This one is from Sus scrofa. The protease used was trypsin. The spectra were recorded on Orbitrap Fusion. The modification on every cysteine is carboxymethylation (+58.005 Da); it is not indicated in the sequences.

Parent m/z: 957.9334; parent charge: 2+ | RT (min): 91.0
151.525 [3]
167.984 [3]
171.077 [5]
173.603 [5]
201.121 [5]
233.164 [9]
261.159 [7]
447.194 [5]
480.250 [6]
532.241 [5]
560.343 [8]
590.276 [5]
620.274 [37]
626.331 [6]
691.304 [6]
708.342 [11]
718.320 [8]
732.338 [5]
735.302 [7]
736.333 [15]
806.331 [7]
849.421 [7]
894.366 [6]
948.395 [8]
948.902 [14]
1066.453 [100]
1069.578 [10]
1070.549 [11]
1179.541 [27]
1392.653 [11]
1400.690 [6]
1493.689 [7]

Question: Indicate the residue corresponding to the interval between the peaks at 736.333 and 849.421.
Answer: The residue matching the gap of 113.088 is leucine or isoleucine (L/I), residue mass 113.084.

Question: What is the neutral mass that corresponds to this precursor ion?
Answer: Computed: 1913.852 Da. Method: (m/z − 1.00728) × 2.

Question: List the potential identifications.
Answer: FLCTGGVIPYADPNTCK [99%]

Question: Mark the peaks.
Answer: y9 (1066.453), y5 (620.274), y10 (1179.541), b7 (736.333), a7 (708.342), b13 (1392.653), a2 (233.164), b7-H2O (718.320), b2 (261.159), y14 (1493.689), y7 (806.331), y6 (735.302), b8 (849.421), y10++ (590.276)

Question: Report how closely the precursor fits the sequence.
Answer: Error in ppm: -0.9 (calculated m/z 957.9342).

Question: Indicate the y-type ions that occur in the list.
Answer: y5, y6, y7, y9, y10 and y14.

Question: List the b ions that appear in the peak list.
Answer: b2, b7, b8 and b13.